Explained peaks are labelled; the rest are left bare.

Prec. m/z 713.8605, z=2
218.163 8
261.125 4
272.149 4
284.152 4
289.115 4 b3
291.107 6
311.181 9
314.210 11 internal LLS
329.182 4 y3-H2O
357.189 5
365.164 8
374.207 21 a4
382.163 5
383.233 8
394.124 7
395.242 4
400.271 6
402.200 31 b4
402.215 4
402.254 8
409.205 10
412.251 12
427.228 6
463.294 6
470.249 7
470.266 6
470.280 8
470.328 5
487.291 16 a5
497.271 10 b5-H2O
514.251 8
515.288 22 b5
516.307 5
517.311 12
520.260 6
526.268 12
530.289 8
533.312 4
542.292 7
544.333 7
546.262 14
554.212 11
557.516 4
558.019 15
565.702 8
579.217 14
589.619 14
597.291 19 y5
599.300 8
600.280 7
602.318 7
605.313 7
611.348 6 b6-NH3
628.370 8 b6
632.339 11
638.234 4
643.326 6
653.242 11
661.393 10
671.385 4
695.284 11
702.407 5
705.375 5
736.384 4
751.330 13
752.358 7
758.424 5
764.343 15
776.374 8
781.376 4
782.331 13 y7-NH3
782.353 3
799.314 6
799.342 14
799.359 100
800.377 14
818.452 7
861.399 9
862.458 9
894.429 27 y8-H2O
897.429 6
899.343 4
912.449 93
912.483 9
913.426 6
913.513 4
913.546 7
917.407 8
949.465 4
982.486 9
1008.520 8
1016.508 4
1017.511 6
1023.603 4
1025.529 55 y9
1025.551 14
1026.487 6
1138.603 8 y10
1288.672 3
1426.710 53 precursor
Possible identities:
  SSNILLSDSYEAK (probable, 90%)
PTMs: none | Share of listed intensity explained: 27% | Cleavages seen: 5 of 12 | From protein: Probable inactive receptor kinase At3g02880 (At3g02880, Q9M8T0) | Observed mass: 1425.706 Da | Order not fixed by the main ion series: S1-N3, S7-D8, S9-K13

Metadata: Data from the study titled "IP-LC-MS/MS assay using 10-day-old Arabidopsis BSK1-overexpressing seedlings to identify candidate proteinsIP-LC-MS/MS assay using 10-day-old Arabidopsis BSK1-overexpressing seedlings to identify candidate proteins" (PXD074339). The biological source of the sample is Arabidopsis thaliana. Experimental condition: material: seedlings; time: 10 days; extract: anti-GFP immunoprecipitation. The proteins were cleaved with trypsin. The peptide ions were fragmented by CID; the mass spectrometer was timsTOF Pro.